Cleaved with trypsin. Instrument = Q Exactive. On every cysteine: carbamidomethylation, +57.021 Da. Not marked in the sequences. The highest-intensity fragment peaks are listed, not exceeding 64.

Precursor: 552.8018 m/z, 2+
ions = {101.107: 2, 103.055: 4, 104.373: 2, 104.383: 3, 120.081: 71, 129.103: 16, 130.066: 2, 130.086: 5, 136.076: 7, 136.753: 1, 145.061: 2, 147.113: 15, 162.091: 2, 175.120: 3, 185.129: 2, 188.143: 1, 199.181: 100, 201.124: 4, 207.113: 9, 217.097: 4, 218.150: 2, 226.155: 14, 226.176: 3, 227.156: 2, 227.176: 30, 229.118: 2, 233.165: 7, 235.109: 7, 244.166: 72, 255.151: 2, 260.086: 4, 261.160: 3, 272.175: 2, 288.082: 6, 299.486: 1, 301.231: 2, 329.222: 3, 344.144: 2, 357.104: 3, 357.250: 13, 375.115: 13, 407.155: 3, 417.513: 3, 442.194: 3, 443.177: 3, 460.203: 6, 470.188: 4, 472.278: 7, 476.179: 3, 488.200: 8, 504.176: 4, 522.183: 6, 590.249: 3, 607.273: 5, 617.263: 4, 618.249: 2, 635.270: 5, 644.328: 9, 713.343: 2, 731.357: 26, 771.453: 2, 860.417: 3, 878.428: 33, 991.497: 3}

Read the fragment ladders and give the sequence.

The precursor ion at m/z 552.8018 carries charge 2+, so its neutral mass is 1103.589 Da.

y series | from C-terminus | start H2O + H+ (19.018):
y1 147.113: +128.095 = K
y2 244.166: +97.053 = P
y3 357.250: +113.084 = L/I
y4 472.278: +115.028 = D
y6 644.328: +172.050 = a gap (could be D + G, in either order)
y7 731.357: +87.029 = S
y8 878.428: +147.071 = F
The gap from the last y ion to the whole peptide (MH+) is 226.17, which corresponds to a mass that would fit L/I + L/I

What the steps support is <226.17>FS<172.050>DLPK; they leave the rest open. L = Leu or Ile.

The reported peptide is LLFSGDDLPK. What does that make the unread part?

226.17: LL, 226.168 by calculation
172.050: GD, 172.048 by calculation
The peptide's calculated mass is 1103.586 Da.

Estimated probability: 99%
Fragment ions: 147.113 y_1 | 244.166 y_2 | 357.250 y_3 | 472.278 y_4 | 644.328 y_6 | 731.357 y_7 | 878.428 y_8 | 227.176 b_2 | 129.103 y_1-H2O | 130.086 y_1-NH3 | 226.155 y_2-H2O | 713.343 y_7-H2O | 860.417 y_8-H2O | 199.181 a_2 | 145.061 internal-SG | 201.124 internal-DL-CO | 207.113 internal-FS-CO | 217.097 internal-FS-H2O | 229.118 internal-DL | 233.165 internal-LF-CO | 235.109 internal-FS | 260.086 internal-SGD | 261.160 internal-LF | 288.082 internal-GDD | 344.144 internal-DDL | 375.115 internal-SGDD | 407.155 internal-FSGD | 101.107 K immonium | 120.081 F immonium